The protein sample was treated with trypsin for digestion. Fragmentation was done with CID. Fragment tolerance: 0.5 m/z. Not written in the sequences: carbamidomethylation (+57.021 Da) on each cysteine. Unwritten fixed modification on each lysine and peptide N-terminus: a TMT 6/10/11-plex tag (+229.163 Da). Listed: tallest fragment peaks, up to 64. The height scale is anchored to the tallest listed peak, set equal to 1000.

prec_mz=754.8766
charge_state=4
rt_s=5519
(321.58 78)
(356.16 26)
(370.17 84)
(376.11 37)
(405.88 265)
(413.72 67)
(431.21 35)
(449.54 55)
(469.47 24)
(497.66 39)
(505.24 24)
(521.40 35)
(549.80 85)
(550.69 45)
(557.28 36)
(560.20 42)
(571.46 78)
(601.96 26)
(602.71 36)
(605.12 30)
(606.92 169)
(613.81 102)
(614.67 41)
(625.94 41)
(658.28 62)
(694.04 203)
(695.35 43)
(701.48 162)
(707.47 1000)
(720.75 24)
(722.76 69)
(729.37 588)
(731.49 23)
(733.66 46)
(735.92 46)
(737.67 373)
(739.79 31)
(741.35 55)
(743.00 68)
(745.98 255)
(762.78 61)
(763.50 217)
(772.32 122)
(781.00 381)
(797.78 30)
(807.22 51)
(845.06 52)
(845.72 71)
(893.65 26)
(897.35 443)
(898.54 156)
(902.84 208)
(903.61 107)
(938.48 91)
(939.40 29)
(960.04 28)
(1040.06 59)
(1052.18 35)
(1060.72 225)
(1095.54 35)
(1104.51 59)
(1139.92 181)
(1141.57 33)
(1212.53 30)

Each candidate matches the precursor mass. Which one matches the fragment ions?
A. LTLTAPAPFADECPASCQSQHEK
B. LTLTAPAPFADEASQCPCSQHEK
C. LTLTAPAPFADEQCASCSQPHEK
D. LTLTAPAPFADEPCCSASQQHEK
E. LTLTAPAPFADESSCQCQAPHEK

E; LTLTAPAPFADESSCQCQAPHEK. Ion matches (b and y): 21 for A, 23 for B, 23 for C, 23 for D and 29 for E.

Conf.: 99%
Fragment annotation: y1 +K = 376.11; y2 +E = 505.24; y4++ +PH = 370.17; y5++ +A = 405.88; y7++ +CQ = 549.80; y8++ +Q = 613.81; y9++ +C = 694.04; y10++ +S = 737.67; y11++ +S = 781.00; y13++ +DE = 902.84; y16++ +PFA = 1060.72; y16+++ = 707.47; b3 +LTL = 557.28; b4 +T = 658.28; b5 +A = 729.37; b7 +PA = 897.35; b9 +PF = 1141.57; b10 +A = 1212.53; b10++ = 606.92; b16++ = 960.04; b17++ +C = 1040.06; b19++ +QA = 1139.92; a5 or y16-H2O+++ = 701.48; b13-H2O++ or y18+++ = 763.50; y6 or y14++ = 938.48; b7 M+1 = 898.54